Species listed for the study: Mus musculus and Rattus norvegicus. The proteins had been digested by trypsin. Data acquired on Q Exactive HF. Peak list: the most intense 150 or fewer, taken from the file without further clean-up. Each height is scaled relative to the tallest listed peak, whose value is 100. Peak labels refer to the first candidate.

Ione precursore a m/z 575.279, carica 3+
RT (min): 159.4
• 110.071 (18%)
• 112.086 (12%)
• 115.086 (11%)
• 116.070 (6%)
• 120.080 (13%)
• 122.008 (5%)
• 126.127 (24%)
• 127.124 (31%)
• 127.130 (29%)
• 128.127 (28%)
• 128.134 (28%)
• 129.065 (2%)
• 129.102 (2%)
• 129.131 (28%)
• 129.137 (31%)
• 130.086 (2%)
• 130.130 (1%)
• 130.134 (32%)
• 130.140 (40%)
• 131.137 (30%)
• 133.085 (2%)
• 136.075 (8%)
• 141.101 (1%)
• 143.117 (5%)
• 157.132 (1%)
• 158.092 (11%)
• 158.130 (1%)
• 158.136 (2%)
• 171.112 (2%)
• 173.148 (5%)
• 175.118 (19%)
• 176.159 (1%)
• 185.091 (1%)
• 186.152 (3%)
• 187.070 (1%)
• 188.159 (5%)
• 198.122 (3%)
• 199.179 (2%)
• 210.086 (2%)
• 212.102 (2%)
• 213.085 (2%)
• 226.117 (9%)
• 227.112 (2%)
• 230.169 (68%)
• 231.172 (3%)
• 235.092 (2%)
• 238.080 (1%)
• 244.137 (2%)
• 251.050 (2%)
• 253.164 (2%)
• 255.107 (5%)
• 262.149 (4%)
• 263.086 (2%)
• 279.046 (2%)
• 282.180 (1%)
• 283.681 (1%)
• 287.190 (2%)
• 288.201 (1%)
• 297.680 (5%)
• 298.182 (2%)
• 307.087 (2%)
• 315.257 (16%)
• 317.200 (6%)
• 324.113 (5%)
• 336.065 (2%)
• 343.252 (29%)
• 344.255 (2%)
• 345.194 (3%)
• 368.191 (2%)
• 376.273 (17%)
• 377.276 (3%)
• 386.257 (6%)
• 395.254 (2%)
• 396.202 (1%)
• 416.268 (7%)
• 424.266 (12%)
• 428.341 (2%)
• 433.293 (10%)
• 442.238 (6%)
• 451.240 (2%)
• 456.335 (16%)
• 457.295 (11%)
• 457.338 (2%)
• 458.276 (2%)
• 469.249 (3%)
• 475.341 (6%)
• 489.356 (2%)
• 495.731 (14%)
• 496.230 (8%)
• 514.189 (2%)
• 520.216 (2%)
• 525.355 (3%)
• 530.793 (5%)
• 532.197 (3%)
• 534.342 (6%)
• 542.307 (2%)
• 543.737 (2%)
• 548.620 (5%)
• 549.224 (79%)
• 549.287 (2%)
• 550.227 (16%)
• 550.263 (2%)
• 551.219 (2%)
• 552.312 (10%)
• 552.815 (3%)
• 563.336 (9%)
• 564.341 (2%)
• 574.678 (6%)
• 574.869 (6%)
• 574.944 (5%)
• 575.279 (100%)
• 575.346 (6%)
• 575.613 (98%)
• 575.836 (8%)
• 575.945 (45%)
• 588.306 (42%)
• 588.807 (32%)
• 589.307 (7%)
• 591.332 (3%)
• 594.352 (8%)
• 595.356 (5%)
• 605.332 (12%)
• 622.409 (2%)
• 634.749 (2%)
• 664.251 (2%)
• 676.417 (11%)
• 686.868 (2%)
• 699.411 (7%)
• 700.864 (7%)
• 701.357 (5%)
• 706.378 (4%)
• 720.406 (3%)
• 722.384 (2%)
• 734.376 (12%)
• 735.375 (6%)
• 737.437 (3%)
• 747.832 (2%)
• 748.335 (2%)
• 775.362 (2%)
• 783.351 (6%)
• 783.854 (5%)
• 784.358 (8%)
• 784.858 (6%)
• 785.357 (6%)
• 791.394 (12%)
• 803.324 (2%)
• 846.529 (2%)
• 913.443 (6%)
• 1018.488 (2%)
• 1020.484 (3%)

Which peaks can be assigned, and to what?
y1 175.12
y2 324.11
y4 549.22
y5 664.25
y8^2 495.73
y10^2 634.75
b1 343.25
b2 456.34
b3 605.33
b4 734.38
b5 791.39
b7^2 530.79
b8^2 588.31
b10^2 700.86
b11^2 775.36
y1-NH3 158.09
y2-NH3 307.09
y4-NH3 532.20
y6-NH3 803.32
a1 315.26
a2 428.34
a4 706.38
prec^3 575.28
internal-GL-CO 143.12
internal-GL 171.11
internal-DP-CO 185.09
internal-EG 187.07
internal-PQ-CO 198.12
internal-DP 213.09
internal-PQ 226.12
internal-LC(+45.99)-CO 235.09
internal-C(+45.99)E-CO 251.05
internal-LC(+45.99) 263.09
internal-C(+45.99)E 279.05
internal-C(+45.99)EG 336.07
internal-GLRD 442.24
immonium R-NH3 112.09
intact tag 230.17
reporter 126.13
reporter 127.12
reporter 127.13
reporter 128.13
reporter 128.13
reporter 129.13
reporter 129.14
reporter 130.13
reporter 130.13
reporter 130.14
reporter 131.14
intact tag 13C 231.17
b1 13C 344.26
b2 13C 457.34
y8^2 13C 496.23
y4 13C 550.23
prec^3 13C 575.61
prec^3 13C2 575.95
b8^2 13C 588.81
b8^2 13C2 589.31
b4 13C 735.38

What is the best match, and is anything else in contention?
(+229.16)-LLC(+45.99)EGLRDPQC(+45.99)R (99%)

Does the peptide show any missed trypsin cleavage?
1, located after R7.

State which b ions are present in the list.
b1, b2, b3, b4, b5, b7, b8, b10 and b11.